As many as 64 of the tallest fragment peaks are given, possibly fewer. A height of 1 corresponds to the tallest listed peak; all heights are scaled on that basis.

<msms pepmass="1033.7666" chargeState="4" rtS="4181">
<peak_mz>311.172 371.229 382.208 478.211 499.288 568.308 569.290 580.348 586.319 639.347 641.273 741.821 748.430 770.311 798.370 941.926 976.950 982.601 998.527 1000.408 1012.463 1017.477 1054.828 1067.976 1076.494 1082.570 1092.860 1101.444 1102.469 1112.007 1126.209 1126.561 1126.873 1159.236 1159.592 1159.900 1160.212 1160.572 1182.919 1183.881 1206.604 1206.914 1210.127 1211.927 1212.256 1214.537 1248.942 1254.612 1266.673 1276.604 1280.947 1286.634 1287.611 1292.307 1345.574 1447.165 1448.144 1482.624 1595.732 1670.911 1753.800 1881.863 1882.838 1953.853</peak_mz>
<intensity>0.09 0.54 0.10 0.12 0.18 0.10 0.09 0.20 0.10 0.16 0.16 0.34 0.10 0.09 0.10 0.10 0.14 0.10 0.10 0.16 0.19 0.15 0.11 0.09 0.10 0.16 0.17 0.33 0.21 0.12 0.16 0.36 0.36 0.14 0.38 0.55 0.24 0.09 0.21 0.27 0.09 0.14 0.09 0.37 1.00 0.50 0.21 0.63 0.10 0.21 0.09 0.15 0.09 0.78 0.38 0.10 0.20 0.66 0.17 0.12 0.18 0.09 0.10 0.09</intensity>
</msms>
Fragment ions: 478.211 -> y4 | 641.273 -> y5 +Y | 770.311 -> y6 +E | 1000.408 -> y8 +TE | 1101.444 -> y9 +T | 1214.537 -> y10 +L | 1345.574 -> y11 +M | 1482.624 -> y12 +H | 741.821 -> y12^2 | 1595.732 -> y13 +I | 798.370 -> y13^2 | 1753.800 -> y15 +SA | 1881.863 -> y16 +Q | 976.950 -> y17^2 +A | 1012.463 -> y18^2 +A | 1076.494 -> y19^2 +Q | 1112.007 -> y20^2 +A | 1276.604 -> y23^2 +SEL | 1447.165 -> y26^2 +PED | 1054.828 -> y28^3 +LR | 1126.209 -> y30^3 +TL | 1159.236 -> y31^3 +V | 1182.919 -> y32^3 +A | 1211.927 -> y33^3 +S | 1254.612 -> y34^3 +Q | 1292.307 -> y35^3 +I | 371.229 -> b3 +(cam)-SII | 499.288 -> b4 +Q | 586.319 -> b5 +S | 1067.976 -> y19-17^2 | 568.308 -> b5-18 | 569.290 -> b5-17 | 639.347 -> b6-18 | 1212.256 -> y33^3 iso1
Ranked matches:
1) (cam)-SIIQSAVTLLRPEDSELAQAAQSAIHMLTTEEYGMDR | moderate
Observed mass: 4131.037 Da

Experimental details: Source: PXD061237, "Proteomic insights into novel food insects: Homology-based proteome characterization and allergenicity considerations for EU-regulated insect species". Conditions of this sample: material: dried whole insect powder. The peptides result from digestion with trypsin. The instrument used was Q Exactive HF.